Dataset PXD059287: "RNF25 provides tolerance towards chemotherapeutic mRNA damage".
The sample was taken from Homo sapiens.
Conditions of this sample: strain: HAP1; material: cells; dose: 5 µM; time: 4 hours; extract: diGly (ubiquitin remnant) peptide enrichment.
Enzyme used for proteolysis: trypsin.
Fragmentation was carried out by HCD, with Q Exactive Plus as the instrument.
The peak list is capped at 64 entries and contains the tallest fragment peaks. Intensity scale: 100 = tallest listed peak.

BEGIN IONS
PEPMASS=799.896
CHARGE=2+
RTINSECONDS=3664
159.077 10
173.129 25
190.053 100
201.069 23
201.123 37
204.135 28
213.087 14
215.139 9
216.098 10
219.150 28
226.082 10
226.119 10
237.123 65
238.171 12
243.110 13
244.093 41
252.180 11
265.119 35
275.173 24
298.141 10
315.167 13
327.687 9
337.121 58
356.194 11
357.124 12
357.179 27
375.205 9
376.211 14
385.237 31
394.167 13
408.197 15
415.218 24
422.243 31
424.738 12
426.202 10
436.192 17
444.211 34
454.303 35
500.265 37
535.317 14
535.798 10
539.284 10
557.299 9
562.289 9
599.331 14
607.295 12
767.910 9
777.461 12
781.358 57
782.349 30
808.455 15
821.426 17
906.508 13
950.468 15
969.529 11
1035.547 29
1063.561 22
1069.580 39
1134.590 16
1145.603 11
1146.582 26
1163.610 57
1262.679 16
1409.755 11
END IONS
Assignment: [Acetyl]-M[Oxidation]FVQEEK[GG]IFAGK
Confidence in the match: very strong
Calculated mass: 1597.7810 Da
Matched intensity: 35%
Bond coverage: 10 of 11
Protein: Ubiquitin-associated domain-containing protein 1 (UBAC1, Q9BSL1)
Species: Homo sapiens
Precursor neutral mass: 1597.777 Da
Residues the ladder does not order: G11-K12
Interpreted peaks:
204.135  y2
275.173  y3
422.243  y4
535.317  y5
777.461  y6
906.508  y7
1035.547  y8
1163.610  y9
1262.679  y10
1409.755  y11
190.053  b1
337.121  b2
436.192  b3
1145.603  y9-H2O
1146.582  y9-NH3
408.197  a3
357.179  internal VQE
375.205  internal FVQ